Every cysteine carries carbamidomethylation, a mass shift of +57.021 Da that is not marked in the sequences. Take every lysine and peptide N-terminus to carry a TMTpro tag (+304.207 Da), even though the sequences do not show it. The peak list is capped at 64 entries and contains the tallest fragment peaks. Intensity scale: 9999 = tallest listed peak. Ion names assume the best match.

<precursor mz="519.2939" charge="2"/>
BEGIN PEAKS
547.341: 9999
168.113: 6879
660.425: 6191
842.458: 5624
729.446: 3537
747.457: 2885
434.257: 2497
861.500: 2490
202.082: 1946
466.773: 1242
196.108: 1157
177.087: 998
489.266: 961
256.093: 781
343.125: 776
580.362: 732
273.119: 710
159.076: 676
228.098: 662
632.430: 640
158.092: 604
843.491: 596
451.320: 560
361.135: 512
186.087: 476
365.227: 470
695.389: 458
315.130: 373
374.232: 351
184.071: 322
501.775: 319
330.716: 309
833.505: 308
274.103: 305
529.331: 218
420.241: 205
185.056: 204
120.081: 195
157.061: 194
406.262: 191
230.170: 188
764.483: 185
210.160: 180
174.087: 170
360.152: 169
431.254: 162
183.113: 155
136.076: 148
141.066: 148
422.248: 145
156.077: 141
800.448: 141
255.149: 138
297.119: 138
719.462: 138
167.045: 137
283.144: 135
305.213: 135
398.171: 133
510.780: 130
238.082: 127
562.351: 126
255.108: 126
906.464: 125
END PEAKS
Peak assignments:
mz,ion
177.087,y2 +AS
434.257,b1 +E
547.341,b2 +L
660.425,b3 +I
747.457,b4 +S
861.500,b5 +N
159.076,y2-H2O
273.119,y3-H2O
274.103,y3-NH3
360.152,y4-H2O
361.135,y4-NH3
529.331,b2-H2O
729.446,b4-H2O
843.491,b5-H2O
406.262,a1
632.430,a3
719.462,a4
833.505,a5
510.780,precursor-NH3²⁺
158.092,int. NA-CO
174.087,int. SN-CO
184.071,int. SN-H2O
186.087,int. NA
202.082,int. SN
305.213,whole tag
Suggested sequence: ELISNAS (firm, 98%)
Monoisotopic mass: 1036.5725 Da
Mass error: +0.7 ppm
Explained intensity: 59%
Bonds covered: 5 of 6
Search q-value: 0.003
Termini: one end was not made by the enzyme

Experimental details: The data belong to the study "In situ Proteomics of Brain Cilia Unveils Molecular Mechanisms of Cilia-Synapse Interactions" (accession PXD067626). This sample is of Mus musculus origin. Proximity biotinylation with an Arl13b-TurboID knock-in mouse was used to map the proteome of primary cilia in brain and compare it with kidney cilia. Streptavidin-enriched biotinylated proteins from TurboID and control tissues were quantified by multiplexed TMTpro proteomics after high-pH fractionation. Recorded for this sample: extract: streptavidin-enriched biotinylated proteins; fraction: fraction 2. Peptides were produced with trypsin as the protease. Fragmentation used: HCD.